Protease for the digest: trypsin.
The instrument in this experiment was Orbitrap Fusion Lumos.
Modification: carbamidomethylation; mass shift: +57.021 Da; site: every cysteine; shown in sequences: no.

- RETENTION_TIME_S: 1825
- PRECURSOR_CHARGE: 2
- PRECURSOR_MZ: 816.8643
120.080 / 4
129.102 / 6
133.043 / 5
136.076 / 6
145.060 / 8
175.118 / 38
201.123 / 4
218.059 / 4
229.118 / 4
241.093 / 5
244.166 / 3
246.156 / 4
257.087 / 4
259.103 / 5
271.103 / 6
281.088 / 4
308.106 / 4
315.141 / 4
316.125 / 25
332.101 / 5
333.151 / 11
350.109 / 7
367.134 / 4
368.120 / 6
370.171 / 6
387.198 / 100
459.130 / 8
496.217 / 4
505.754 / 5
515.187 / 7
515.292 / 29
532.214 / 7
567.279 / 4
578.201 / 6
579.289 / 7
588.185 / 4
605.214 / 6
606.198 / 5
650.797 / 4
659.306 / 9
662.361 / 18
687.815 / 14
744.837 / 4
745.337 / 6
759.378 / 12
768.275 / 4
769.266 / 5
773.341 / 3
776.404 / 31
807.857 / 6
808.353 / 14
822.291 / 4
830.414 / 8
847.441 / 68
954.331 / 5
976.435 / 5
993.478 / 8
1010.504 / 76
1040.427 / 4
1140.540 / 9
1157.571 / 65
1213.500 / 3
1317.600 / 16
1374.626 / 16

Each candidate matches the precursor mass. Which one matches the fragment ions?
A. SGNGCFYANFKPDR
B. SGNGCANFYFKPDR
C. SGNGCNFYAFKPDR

Select A (SGNGCFYANFKPDR). The matched b and y ions number 19 for A, 15 for B and 15 for C.

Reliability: confident, 99%
Assigned peaks: 175.118 y(1), 387.198 y(3), 515.292 y(4), 662.361 y(5), 776.404 y(6), 847.441 y(7), 1010.504 y(8), 505.754 y(8)(2+), 1157.571 y(9), 579.289 y(9)(2+), 1317.600 y(10), 659.306 y(10)(2+), 1374.626 y(11), 687.815 y(11)(2+), 744.837 y(12)(2+), 773.341 y(13)(2+), 145.060 b(2), 259.103 b(3), 316.125 b(4), 370.171 y(3)-NH3, 759.378 y(6)-NH3, 830.414 y(7)-NH3, 993.478 y(8)-NH3, 1140.540 y(9)-NH3, 650.797 y(10)-NH3(2+), 241.093 b(3)-H2O, 459.130 b(5)-NH3, 605.214 b(6)-H2O, 606.198 b(6)-NH3, 768.275 b(7)-H2O, 769.266 b(7)-NH3, 954.331 b(9)-NH3, 807.857 precursor-H2O(2+), 808.353 precursor-NH3(2+), 218.059 internal-GC, 308.106 internal-CF, 332.101 internal-NGC, 496.217 internal-FYAN, 120.080 immonium F, 133.043 immonium C(cam), 136.076 immonium Y, 745.337 y(12)(2+) isotope